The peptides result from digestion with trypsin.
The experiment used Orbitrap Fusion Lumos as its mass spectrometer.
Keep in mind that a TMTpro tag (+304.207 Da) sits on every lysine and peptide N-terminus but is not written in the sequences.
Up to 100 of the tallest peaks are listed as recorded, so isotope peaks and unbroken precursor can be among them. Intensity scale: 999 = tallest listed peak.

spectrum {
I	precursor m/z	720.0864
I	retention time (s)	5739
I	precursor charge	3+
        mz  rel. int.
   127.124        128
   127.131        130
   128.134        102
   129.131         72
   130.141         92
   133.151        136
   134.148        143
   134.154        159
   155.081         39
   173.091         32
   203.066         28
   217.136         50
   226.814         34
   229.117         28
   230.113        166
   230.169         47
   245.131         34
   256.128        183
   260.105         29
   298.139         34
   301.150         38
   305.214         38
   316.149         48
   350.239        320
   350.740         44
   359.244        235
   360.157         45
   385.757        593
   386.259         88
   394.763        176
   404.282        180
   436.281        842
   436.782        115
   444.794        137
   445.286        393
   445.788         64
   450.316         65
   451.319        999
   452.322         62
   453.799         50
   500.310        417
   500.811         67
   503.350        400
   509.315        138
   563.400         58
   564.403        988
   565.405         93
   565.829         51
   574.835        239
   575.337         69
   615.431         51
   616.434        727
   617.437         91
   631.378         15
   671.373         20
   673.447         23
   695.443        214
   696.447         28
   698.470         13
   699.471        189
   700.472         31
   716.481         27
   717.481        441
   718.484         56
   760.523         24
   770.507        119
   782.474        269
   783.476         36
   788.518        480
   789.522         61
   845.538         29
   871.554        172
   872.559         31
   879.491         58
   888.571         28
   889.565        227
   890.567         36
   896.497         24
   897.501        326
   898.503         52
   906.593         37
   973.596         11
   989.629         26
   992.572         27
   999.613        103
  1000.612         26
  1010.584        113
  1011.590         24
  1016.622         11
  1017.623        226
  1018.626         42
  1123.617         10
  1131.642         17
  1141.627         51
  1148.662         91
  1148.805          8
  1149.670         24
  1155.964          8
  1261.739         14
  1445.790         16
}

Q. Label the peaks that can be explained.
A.
- y1, 451.319
- y2, 564.403
- y3, 695.443
- y4, 782.474
- y5, 897.501
- y6, 1010.584
- y7, 1141.627
- b1, 404.282
- b2, 503.350
- b3, 616.434
- b4, 717.481
- b5, 788.518
- b6, 889.565
- b7, 1017.623
- b8, 1148.662
- b9, 1261.739
- y5-18, 879.491
- y6-18, 992.572
- y7-18, 1123.617
- b4-18, 699.471
- b5-18, 770.507
- b6-18, 871.554
- b7-18, 999.613
- b8-17, 1131.642
- b11-18, 1445.790
- a5, 760.523
- a7, 989.629
- TA-18 internal, 155.081
- TA internal, 173.091
- DS internal, 203.066
- ML-28 internal, 217.136
- LD internal, 229.117
- TQ internal, 230.113
- ML internal, 245.131
- QM internal, 260.105
- LDS-18 internal, 298.139
- ATQ internal, 301.150
- LDS internal, 316.149
- MLD internal, 360.157
- whole tag, 305.214
- reporter, 127.124
- reporter, 127.131
- reporter, 128.134
- reporter, 129.131
- reporter, 130.141
- reporter, 133.151
- reporter, 134.148
- reporter, 134.154
- y1 M+1, 452.322
- y2 M+1, 565.405
- b3 M+1, 617.437
- y3 M+1, 696.447
- b4-18 M+1, 700.472
- b4 M+1, 718.484
- y4 M+1, 783.476
- b5 M+1, 789.522
- b6-18 M+1, 872.559
- b6 M+1, 890.567
- y5 M+1, 898.503
- b7-18 M+1, 1000.612
- y6 M+1, 1011.590
- b7 M+1, 1018.626
- b8 M+1, 1149.670

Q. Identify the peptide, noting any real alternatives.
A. VVITATQMLDSMIK
Assignment confidence: 99%
Next best: none

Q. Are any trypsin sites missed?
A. No.